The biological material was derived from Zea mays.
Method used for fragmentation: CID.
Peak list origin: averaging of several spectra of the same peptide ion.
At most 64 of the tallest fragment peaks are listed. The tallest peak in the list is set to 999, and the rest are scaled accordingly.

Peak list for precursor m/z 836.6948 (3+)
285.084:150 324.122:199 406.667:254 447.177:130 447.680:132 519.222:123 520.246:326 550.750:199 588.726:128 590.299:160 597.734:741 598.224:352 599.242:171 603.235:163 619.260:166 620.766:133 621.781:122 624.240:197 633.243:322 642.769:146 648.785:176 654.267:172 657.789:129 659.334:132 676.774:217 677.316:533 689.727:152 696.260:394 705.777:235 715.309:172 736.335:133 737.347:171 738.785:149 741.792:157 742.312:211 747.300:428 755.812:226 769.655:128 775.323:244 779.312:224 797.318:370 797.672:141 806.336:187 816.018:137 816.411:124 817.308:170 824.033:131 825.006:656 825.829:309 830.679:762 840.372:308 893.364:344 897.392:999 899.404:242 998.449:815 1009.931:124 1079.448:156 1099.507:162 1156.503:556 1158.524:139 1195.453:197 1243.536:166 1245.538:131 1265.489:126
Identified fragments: 677.32 (y6), 840.37 (y7 +Y), 897.39 (y8 +G), 998.45 (y9 +T), 1099.51 (y10 +T), 1156.50 (y11 +G), 1243.54 (y12 +S), 657.79 (y13++ +A), 715.31 (y14++ +D), 324.12 (b3 +ADH), 520.25 (b5 +PV), 806.34 (b9), 893.36 (b10 +S), 447.18 (b10++), 1079.45 (b11 +W), 597.73 (b12++ +D), 1265.49 (b13 +A), 633.24 (b13++), 676.77 (b14++ +S), 755.81 (b16++ +GT), 659.33 (y6-H2O), 648.79 (y13-H2O++), 588.73 (b12-H2O++), 624.24 (b13-H2O++), 696.26 (b15-H2O++), 797.32 (b17-H2O++), 825.83 (b18-H2O++), 830.68 (parent-H2O+++), 447.68 (b10++ isotope)
Rank 1: ADHPVGGDGSWDASGTTGYDAWSAK
Confidence: 0.99
PTMs: none | Elemental formula: C108H150N30O40 | Monoisotopic mass: 2507.0626 Da | Intensity explained: 58% | Stretches of unproven order: A1-H3, P4-V5, G6-G9, D20-K25